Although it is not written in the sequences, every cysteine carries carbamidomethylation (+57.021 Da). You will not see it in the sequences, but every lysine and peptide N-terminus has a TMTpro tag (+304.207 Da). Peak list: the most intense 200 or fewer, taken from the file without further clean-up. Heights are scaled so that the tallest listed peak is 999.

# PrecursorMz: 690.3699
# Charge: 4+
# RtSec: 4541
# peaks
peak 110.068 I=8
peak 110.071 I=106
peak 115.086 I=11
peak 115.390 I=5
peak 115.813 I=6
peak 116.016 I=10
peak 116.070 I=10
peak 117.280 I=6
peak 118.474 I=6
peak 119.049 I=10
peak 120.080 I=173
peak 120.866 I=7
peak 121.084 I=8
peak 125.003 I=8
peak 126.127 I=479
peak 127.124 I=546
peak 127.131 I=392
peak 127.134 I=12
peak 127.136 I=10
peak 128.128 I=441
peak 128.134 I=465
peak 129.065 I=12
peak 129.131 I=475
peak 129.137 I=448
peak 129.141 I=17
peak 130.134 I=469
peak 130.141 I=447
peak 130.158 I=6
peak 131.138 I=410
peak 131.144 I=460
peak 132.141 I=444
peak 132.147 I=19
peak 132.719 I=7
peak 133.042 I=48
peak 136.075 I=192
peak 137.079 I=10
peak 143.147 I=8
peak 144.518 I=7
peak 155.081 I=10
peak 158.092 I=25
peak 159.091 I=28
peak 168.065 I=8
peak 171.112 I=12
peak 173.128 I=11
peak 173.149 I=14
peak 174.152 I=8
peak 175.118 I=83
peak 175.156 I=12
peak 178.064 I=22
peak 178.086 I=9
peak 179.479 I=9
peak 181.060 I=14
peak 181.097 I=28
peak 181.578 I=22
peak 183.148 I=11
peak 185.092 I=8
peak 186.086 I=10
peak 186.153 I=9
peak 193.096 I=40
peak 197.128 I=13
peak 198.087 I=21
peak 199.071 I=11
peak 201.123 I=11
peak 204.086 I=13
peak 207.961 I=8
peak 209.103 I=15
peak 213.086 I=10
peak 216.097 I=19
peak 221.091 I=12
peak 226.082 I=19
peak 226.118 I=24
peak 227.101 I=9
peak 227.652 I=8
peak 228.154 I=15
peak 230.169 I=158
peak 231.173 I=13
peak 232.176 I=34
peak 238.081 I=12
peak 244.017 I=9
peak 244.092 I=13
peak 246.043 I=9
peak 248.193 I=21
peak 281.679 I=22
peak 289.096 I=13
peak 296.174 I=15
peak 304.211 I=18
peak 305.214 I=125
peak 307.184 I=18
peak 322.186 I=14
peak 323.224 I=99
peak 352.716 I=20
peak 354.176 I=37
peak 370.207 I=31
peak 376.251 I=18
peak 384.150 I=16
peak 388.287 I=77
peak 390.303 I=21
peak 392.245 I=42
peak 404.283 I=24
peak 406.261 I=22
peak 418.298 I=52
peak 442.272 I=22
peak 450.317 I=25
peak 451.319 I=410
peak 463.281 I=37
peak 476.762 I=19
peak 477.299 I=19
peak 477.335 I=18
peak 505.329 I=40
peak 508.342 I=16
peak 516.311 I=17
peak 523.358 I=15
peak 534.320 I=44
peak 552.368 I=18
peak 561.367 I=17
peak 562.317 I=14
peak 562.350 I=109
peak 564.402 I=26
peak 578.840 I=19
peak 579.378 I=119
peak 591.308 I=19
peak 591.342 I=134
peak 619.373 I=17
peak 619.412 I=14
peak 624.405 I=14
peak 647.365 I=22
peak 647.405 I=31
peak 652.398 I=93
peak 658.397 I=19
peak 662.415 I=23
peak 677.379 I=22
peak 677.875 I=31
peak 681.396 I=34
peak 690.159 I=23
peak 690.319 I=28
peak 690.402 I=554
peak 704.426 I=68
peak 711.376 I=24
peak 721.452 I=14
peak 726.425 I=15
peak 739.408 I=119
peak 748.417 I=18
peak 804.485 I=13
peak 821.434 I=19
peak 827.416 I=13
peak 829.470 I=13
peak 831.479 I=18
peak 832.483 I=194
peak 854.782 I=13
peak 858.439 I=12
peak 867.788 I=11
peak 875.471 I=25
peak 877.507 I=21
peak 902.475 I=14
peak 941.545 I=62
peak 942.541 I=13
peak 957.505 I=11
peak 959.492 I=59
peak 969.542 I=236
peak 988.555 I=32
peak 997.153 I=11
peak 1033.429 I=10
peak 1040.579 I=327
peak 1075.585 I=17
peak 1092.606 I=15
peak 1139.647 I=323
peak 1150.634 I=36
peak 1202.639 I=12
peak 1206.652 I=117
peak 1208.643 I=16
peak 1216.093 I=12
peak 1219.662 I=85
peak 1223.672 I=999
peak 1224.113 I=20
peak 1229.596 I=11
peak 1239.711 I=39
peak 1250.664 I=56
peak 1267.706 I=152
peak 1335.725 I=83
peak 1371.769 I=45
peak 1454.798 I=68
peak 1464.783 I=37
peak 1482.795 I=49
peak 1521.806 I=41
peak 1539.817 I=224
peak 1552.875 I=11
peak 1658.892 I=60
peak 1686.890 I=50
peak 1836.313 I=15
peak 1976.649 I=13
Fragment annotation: 127.124 reporter ion; 126.127 reporter ion; 129.131 reporter ion; 130.134 reporter ion; 128.134 reporter ion; 131.144 reporter ion; 129.137 reporter ion; 130.141 reporter ion; 132.141 reporter ion; 128.128 reporter ion; 451.319 y1; 131.138 reporter ion; 127.131 reporter ion; 1040.579 b7; 1139.647 b8; 969.542 b6; 1539.817 b12; 832.483 b5; 136.075 Y immonium; 120.080 F immonium; 1267.706 b9; 591.342 b3; 305.214 whole tag; 579.378 y2; 739.408 y3; 562.350 y2-NH3; 110.071 H immonium; 704.426 b4; 1454.798 a11; 941.545 a6; 1658.892 a13; 959.492 y5; 1686.890 b13; 1482.795 b11; 133.042 C(cam) immonium; 392.245 b1; 1521.806 b12-H2O; 193.096 internal-GY-CO; 1239.711 a9; 463.281 b2; 1464.783 b11-H2O; 370.207 y3++; 677.875 b10++; 158.092 internal-QG-CO; 281.679 y2-NH3++; 198.087 internal-QS-H2O; 476.762 b6-NH3++; 132.147 reporter ion; 216.097 internal-QS; 129.141 reporter ion; 561.367 y2-H2O; 209.103 internal-HA; 902.475 y4; 289.096 internal-CQ; 804.485 a5; 942.541 a6 isotope; 127.134 reporter ion; 171.112 internal-AV; 221.091 internal-GY; 127.136 reporter ion; 186.086 internal-QG; 137.079 Y immonium isotope; 121.084 F immonium isotope
Candidates, best first: {"SAQLQHAVQSQGFIGYCQK": "99%"}
Modifications: only the fixed ones; Chemical formula: C109[13C]14H194N30[15N]4O35S; Calculated monoisotopic mass: 2757.4518 Da; Share of listed intensity explained: 69%; Bond coverage: 18 of 18; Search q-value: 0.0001; Protein match: Protein transport protein Sec31A (Sec31a, Q3UPL0)

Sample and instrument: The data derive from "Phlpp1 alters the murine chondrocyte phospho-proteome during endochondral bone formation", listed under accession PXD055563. The sample material stems from Mus musculus. Peptides were produced with trypsin as the protease. The experiment used Orbitrap Fusion Lumos as its mass spectrometer.